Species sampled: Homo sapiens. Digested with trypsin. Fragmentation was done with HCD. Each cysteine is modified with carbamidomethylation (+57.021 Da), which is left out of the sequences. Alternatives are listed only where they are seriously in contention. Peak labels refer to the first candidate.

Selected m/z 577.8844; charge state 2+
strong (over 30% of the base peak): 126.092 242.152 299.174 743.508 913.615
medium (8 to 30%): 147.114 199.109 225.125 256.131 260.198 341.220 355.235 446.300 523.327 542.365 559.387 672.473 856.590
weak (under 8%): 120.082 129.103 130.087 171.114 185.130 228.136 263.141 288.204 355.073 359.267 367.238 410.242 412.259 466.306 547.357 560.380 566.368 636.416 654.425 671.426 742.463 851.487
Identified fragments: y1 (147.114); y2 (260.198); y3 (359.267); y4 (446.300); y5 (559.387); y6 (672.473); y7 (743.508); y8 (856.590); y9 (913.615); b2 (242.152); b3 (299.174); b4 (412.259); b7++ (355.235); y1-H2O (129.103); y1-NH3 (130.087); b2-NH3 (225.125); int GL (171.114); int LA (185.130)
Proposed sequence: [+42.0106]-AKGLAILSVIK (70%); alternatively AK[+42.0106]GLAILSVIK (30%)
Protein match: SH3 domain-containing YSC84-like protein 1 (SH3YL1, Q96HL8)